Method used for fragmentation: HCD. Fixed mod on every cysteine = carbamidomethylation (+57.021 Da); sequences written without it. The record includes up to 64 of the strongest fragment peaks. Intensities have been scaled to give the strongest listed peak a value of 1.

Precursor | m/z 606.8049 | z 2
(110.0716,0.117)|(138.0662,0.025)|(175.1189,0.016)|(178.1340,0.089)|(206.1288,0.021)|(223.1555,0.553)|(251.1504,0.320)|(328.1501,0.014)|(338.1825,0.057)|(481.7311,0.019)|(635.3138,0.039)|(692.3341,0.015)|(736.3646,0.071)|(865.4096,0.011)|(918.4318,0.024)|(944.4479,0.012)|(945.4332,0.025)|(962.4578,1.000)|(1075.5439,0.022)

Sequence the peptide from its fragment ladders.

Charge 2+ and m/z 606.8049 put the neutral mass of the precursor at 1211.595 Da.

y ions in order from the C-terminus, measured from water plus a proton (19.018):
y1 175.1189: +156.1011 = R
y2 338.1825: +163.0636 = Y
y? 635.3138: +297.1313 = an open gap
y? 736.3646: +101.0508 = T
y? 865.4096: +129.0450 = E
y? 962.4578: +97.0482 = P
y? 1075.5439: +113.0861 = L/I
Taking the last y ion from MH+ leaves 137.06 = H

Sequence with mass gaps: HLPET[297.1313 Da]YR. L = Leu or Ile.

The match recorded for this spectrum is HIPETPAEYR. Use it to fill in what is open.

297.1313 = PAE (calculated 297.132)
Its calculated mass is 1211.593 Da, and the precursor gives 1211.595.

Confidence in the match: confident, 99%
Assigned peaks: [(175.1189, "y_1"), (338.1825, "y_2"), (635.3138, "y_5"), (736.3646, "y_6"), (865.4096, "y_7"), (962.4578, "y_8"), (481.7311, "y_8(2+)"), (1075.5439, "y_9"), (251.1504, "b_2"), (944.4479, "y_8-18"), (945.4332, "y_8-17"), (223.1555, "a_2"), (328.1501, "int(PET)"), (110.0716, "imm. H")]